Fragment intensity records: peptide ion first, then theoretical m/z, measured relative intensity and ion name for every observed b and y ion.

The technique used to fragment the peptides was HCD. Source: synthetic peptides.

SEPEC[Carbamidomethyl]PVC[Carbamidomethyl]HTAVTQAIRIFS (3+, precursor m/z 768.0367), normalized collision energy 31
106.050   3 y1+
217.082   60 b2+
253.118   11 y2+
314.135   3 b3+
522.303   23 y4+
635.388   19 y5+
672.375   8 y12++
706.425   35 y6+
752.390   10 y13++
801.925   4 y14++
834.483   31 y7+
850.451   69 y15++
930.466   58 y16++
935.531   67 y8+
994.988   19 y17++
1034.599   34 y9+
1043.514   100 y18++
1105.636   28 y10+
1206.684   15 y11+
1343.743   11 y12+

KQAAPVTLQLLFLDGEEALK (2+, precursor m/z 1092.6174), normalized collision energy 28
147.113   6 y1+
257.161   5 b2+
260.197   7 y2+
328.198   18 b3+
331.234   7 y3+
399.235   100 b4+
460.277   7 y4+
595.356   23 b6+
646.341   53 y6+
696.404   8 b7+
761.368   22 y7+
809.488   23 b8+
874.452   28 y8+
893.503   19 y16++
927.504   13 b17++
937.547   15 b9+
963.023   18 b18++
1019.565   12 b19++
1021.520   45 y9+
1028.570   31 y19++
1050.631   17 b10+
1134.604   26 y10+
1163.715   31 b11+
1247.688   18 y11+
1310.783   12 b12+
1375.747   25 y12+
1423.867   12 b13+
1488.831   13 y13+
1589.879   17 y14+
1786.000   40 y16+
1928.074   5 y18+

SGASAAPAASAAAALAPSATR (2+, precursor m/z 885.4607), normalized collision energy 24
175.119   2 y1+
216.098   2 b3+
276.167   2 y2+
303.130   3 b4+
374.167   7 b5+
445.204   26 b6+
531.289   25 y5+
602.326   20 y6+
613.294   5 b8+
663.362   27 y15++
684.331   7 b9+
698.881   7 y16++
715.410   10 y7+
771.363   4 b10+
786.447   10 y8+
842.400   4 b11+
857.484   11 y9+
928.521   12 y10+
984.474   3 b13+
999.558   6 y11+
1055.512   3 b14+
1086.590   13 y12+
1157.627   10 y13+
1168.596   6 b15+
1239.633   5 b16+
1325.717   100 y15+
1396.754   15 y16+

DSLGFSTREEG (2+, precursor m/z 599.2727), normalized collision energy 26
203.066   21 b2+
205.082   1 y2+
316.150   10 b3+
334.124   1 y3+
373.172   30 b4+
413.190   6 y7++
441.701   1 y8++
490.226   7 y4+
497.235   1 b9++
498.243   23 y9++
520.240   9 b5+
541.759   1 y10++
561.757   3 b10++
591.273   19 y5+
607.272   2 b6+
678.305   76 y6+
708.320   1 b7+
825.374   37 y7+
882.395   100 y8+
993.464   5 b9+
995.479   8 y9+

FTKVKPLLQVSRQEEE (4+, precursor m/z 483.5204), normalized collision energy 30
148.060   100 y1+
249.123   24 b2+
277.103   2 y2+
352.559   7 b9+++
377.218   7 b3+
407.763   12 b7++
414.592   4 b11+++
464.305   30 b8++
466.626   8 b12+++
476.287   16 b4+
509.312   23 b13+++
528.334   32 b9++
552.326   78 b14+++
577.868   7 b10++
595.335   50 y15+++
595.340   50 b15+++
604.382   6 b5+
699.435   5 b12++
763.464   5 b13++
777.337   11 y6+
814.519   8 b7+
827.986   15 b14++
927.603   5 b8+
1055.661   2 b9+

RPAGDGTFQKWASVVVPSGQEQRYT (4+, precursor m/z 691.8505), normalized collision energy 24
120.066   10 y1+
283.129   2 y2+
441.209   2 y7++
533.252   100 y9++
534.279   10 b15+++
567.289   6 y4+
567.302   6 b16+++
658.331   5 b12++
696.331   5 y5+
701.847   7 b13++
751.381   42 b14++
800.915   62 b15++
802.384   3 b8+
824.390   4 y6+
850.449   46 b16++
881.411   5 y7+
882.445   4 b24+++
930.443   6 b9+
968.443   5 y8+
1065.496   47 y9+
1164.564   5 y10+

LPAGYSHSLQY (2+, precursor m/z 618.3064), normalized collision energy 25
182.081   11 y1+
211.144   15 b2+
282.181   7 b3+
310.140   17 y2+
339.203   2 b4+
363.682   1 b7++
407.198   7 b8++
423.224   2 y3+
463.740   7 b9++
502.266   3 b5+
510.256   1 y4+
513.238   1 y9++
527.769   69 b10++
561.764   100 y10++
589.298   1 b6+
647.315   2 y5+
726.357   5 b7+
734.347   5 y6+
813.389   13 b8+
897.410   2 y7+
926.473   27 b9+
954.432   13 y8+
1025.469   27 y9+
1054.532   8 b10+
1122.521   11 y10+

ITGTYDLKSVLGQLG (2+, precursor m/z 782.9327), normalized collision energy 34
189.123   77 y2+
215.139   100 b2+
272.160   7 b3+
317.182   6 y3+
373.208   33 b4+
374.203   6 y4+
487.287   8 y5+
490.258   6 b9++
536.271   6 b5+
586.356   3 y6+
596.335   13 b11++
651.298   31 b6+
673.388   2 y7+
688.875   5 b13++
764.383   15 b7+
801.483   18 y8+
892.477   8 b8+
914.567   11 y9+
979.509   16 b9+
1029.594   14 y10+
1078.578   28 b10+
1191.662   14 b11+
1192.657   17 y11+
1248.683   9 b12+
1350.726   15 y13+
1376.742   16 b13+
1451.774   6 y14+

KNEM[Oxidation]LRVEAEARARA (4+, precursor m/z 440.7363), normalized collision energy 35
237.151   18 y4++
243.145   4 b2+
246.156   1 y2+
260.115   1 b4++
272.669   100 y5++
317.193   4 y3+
324.846   1 y9+++
337.191   3 y6++
372.188   1 b3+
372.709   14 y7++
376.879   1 y10+++
394.708   1 b6++
414.574   5 y11+++
437.230   7 y8++
444.242   1 b7++
463.586   3 y12+++
481.917   1 b12+++
486.765   8 y9++
505.596   1 b13+++
506.600   10 y13+++
508.763   1 b8++
519.223   1 b4+
544.282   1 b9++
544.614   40 y14+++
608.803   1 b10++
621.357   1 y11++

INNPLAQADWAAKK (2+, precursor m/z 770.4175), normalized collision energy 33
147.113   16 y1+
228.134   87 b2+
275.208   18 y2+
342.177   35 b3+
346.245   14 y3+
417.282   14 y4+
439.230   11 b4+
494.764   6 y9++
551.306   7 y10++
552.314   3 b5+
599.833   69 y11++
603.361   34 y5+
656.854   20 y12++
713.875   6 y13++
718.388   19 y6+
789.425   35 y7+
917.484   41 y8+
988.521   91 y9+
1101.605   19 y10+
1198.658   100 y11+
1312.701   15 y12+

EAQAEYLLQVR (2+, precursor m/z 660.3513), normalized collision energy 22
175.119   23 y1+
201.087   11 b2+
274.187   32 y2+
329.146   36 b3+
396.242   1 y6++
400.183   20 b4+
402.246   61 y3+
460.764   1 y7++
496.282   1 y8++
515.330   72 y4+
529.225   22 b5+
560.311   39 y9++
595.830   5 y10++
628.414   64 y5+
692.289   13 b6+
791.477   100 y6+
805.373   14 b7+
918.457   9 b8+
920.520   62 y7+
991.557   67 y8+
1046.515   4 b9+
1119.616   7 y9+
1145.584   5 b10+
1190.653   1 y10+

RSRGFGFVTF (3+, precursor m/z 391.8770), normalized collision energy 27
166.086   100 y1+
200.624   1 b3++
229.135   1 b4++
244.140   1 b2+
267.134   23 y2+
331.180   9 b6++
404.714   84 b7++
454.248   95 b8++
504.772   67 b9++
808.421   8 b7+
907.490   3 b8+